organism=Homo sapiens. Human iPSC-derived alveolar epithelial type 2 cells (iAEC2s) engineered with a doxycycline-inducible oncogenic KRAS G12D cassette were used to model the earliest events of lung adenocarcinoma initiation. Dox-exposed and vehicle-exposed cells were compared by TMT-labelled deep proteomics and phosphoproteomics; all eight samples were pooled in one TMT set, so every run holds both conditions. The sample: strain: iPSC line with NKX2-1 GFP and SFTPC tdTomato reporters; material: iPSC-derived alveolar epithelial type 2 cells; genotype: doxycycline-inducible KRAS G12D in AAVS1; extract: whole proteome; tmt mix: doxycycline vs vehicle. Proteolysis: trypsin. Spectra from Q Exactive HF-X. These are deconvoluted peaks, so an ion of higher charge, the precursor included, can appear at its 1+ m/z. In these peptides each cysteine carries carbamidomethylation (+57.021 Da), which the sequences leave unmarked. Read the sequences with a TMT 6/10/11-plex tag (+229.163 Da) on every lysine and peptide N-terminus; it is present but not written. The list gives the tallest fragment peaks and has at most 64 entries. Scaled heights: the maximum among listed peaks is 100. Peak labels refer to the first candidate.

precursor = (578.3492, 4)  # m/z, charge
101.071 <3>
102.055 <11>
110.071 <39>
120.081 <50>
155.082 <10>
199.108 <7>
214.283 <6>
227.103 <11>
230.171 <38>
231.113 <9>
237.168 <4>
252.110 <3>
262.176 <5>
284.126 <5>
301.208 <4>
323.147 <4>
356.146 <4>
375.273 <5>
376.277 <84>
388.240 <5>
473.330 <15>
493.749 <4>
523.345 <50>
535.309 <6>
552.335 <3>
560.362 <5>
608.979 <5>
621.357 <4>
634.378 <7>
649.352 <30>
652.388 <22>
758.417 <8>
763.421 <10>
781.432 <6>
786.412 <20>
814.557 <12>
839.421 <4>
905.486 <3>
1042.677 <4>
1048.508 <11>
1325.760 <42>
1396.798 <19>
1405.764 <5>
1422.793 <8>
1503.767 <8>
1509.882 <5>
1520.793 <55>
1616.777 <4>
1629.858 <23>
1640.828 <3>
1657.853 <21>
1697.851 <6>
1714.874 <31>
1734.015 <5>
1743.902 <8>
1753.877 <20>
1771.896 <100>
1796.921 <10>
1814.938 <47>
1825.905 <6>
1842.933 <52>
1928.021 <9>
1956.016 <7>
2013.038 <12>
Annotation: y1 = 376.277 | b10 = 1325.760 | cleaved tag = 230.171 | b11 = 1396.798 | y2 = 473.330 | b4 = 814.557 | y3 = 560.362 | b12 = 1509.882 | y2++ = 237.168 | imm Q = 101.071
Assignment: GLGKPGGQGDAIQLSPK
How sure: 90%
Mods: only the fixed ones
Monoisotopic mass: 2309.3676 Da
Backbone bonds with an ion: 7 of 16
From protein: Rho guanine nucleotide exchange factor 16 (ARHGEF16, Q5VV41)
Location: 160-176
Organism: Homo sapiens
Order not fixed by the main ion series: G1-K4, P5-D10, Q13-L14